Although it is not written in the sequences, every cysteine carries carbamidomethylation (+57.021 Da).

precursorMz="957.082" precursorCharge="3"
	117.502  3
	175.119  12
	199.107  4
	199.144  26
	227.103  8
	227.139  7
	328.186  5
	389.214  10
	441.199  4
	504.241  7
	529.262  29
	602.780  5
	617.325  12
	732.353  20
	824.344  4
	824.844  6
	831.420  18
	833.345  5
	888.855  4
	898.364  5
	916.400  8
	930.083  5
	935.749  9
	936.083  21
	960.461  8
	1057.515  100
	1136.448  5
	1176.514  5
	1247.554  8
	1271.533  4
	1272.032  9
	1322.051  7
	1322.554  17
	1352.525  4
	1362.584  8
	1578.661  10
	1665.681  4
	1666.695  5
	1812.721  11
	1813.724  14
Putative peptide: [Acetyl]-ALTSDDDRPYADTDSM[Oxidation]PEVDLDVDR
Conf.: 0.75
Alternatives: none found
Measured neutral mass: 2868.224 Da
Fragment matches:
175.119	y1
199.107	internal-PE-CO
199.144	a2
227.103	internal-PE
227.139	b2
328.186	b3
389.214	y3
441.199	internal-PEVD
504.241	y4
529.262	y9²⁺
602.780	y10²⁺
617.325	y5
732.353	y6
824.344	b15-H2O²⁺
824.844	b15-H2O²⁺+i
831.420	y7
833.345	b15²⁺
916.400	b8
935.749	p-CH4SO³⁺
936.083	p-CH4SO³⁺+i
960.461	y8
1057.515	y9
1176.514	b10
1247.554	b11
1271.533	y22²⁺
1272.032	y22²⁺+i
1322.051	y23²⁺
1322.554	y23²⁺+i
1362.584	b12
1578.661	b14
1665.681	b15
1666.695	b15+i
1812.721	b16
1813.724	b16+i

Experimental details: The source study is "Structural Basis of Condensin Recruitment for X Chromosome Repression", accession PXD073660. The sample derives from Caenorhabditis elegans. Sample conditions: treatment: BS3 cross-linking; dose: 0.5 mM BS3; extract: in-gel trypsin digest of cross-linked bands. Protein digestion was performed with trypsin. MS instrument: Orbitrap Ascend.